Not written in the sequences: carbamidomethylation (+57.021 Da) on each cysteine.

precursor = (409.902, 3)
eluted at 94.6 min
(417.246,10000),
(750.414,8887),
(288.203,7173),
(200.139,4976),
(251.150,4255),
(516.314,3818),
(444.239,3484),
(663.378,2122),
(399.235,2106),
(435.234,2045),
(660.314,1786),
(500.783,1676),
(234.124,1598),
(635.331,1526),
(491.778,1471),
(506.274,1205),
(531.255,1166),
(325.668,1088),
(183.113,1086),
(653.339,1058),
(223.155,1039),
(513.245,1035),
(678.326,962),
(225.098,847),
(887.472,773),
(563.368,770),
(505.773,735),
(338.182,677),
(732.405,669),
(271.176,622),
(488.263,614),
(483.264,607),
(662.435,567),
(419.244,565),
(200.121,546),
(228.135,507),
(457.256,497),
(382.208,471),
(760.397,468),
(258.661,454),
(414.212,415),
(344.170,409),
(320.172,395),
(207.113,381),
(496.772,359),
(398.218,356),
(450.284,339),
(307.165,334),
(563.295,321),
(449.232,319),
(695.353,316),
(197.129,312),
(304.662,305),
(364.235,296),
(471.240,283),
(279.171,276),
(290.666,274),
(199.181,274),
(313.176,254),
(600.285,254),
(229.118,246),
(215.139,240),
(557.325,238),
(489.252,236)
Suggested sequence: NILHSFVQ(+0.98)LR
Estimated probability: 0.99
PTMs: deamidation on Q8
Chemical formula: C56H90N16O15
Precursor neutral mass: 1226.684 Da
Ion assignments: 200.139 a2; 223.155 LH-CO internal; 225.098 HS internal; 228.135 b2; 229.118 VQ(+0.98) internal; 251.150 LH internal; 258.661 y4²⁺; 271.176 y2-NH3; 288.203 y2; 320.172 LHS-H2O internal; 338.182 LHS internal; 364.235 ILH internal; 399.235 y3-H2O; 417.246 y3; 435.234 y7-H2O²⁺; 444.239 y7²⁺; 491.778 y8-H2O²⁺; 500.783 y8²⁺; 516.314 y4; 557.325 y9²⁺; 663.378 y5; 695.353 b6-NH3; 732.405 y6-H2O; 750.414 y6; 887.472 y7

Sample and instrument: Taxonomy: Homo sapiens. Sample conditions: run type: fraction series; material: cell lysate tryptic digest; method: 2D SCX-RP UHPLC-MS/MS, long gradients; fraction: SCX 100 mM salt step. Protease: trypsin. Fragmentation mode: HCD.